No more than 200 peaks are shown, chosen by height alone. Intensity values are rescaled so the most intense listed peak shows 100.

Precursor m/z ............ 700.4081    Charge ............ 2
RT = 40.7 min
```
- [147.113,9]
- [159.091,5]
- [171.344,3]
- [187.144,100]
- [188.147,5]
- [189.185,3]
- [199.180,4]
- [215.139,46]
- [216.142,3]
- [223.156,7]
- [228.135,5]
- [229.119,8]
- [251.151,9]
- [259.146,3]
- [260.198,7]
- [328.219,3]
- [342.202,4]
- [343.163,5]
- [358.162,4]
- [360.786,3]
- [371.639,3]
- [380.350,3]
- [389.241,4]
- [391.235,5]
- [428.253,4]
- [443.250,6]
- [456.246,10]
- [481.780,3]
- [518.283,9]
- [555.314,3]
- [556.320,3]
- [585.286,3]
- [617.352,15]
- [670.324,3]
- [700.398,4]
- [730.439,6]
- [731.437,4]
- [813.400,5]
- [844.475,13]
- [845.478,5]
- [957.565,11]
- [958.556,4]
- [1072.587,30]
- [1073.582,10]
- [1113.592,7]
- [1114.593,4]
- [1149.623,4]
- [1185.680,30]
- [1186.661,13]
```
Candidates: {"TLIDLNIVEEIK": 0.99}
Order taken from the database: T1-L2
Peak annotations: y1 147.113 | a2 187.144 | a2 M+1 188.147 | b2 215.139 | b2 M+1 216.142 | internal-LN 228.135 | internal-ID 229.119 | y2 260.198 | internal-LID 342.202 | internal-DLN 343.163 | internal-VEE 358.162 | y3 389.241 | b4 443.250 | internal-IDLN 456.246 | y4 518.283 | y5 617.352 | y6 730.439 | y6 M+1 731.437 | y7 844.475 | y7 M+1 845.478 | y8 957.565 | y9 1072.587 | y9 M+1 1073.582 | y10 1185.680

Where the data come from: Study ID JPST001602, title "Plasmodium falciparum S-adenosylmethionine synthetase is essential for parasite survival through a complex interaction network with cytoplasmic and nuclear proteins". Biotin labelling (50 µM); streptavidin bead enrichment; SP3 tryptic digestion; nanoLC on HSS-T3 C18 with a 40-min gradient; Orbitrap Exploris 480 positive-mode DDA Top10; label-free quantification in MaxQuant; three technical replicates. The sample: organism: Plasmodium falciparum; strain: NF54; extract: streptavidin pull-down of biotinylated proteins; method: nanoLC-MS/MS Orbitrap Exploris 480 DDA positive mode. Enzyme: trypsin. MS2 fragmentation method: HCD.